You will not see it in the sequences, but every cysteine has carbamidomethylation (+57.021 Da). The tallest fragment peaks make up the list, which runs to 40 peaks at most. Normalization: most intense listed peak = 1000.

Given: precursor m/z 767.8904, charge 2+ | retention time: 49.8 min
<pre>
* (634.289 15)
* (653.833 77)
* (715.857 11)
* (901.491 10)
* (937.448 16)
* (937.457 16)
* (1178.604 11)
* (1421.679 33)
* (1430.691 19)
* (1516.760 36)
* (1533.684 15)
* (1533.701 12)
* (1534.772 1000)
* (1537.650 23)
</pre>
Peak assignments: 1534.772 p, 653.833 y11 2+, 1421.679 y12, 937.457 y7, 634.289 y5, 1178.604 y9, 901.491 b8
Proposed peptides:
* IN(deam)GALQFRPCTEK (high, 90%)
Mods: deamidation on N2 | Error: +3.4 ppm | Matched intensity: 90% | Backbone bonds with an ion: 5 of 12 | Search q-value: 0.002 | Measured neutral mass: 1533.766 Da

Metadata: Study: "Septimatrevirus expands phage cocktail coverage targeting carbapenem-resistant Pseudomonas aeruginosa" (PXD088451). Proteins were cut into peptides with trypsin. MS/MS acquired on timsTOF HT.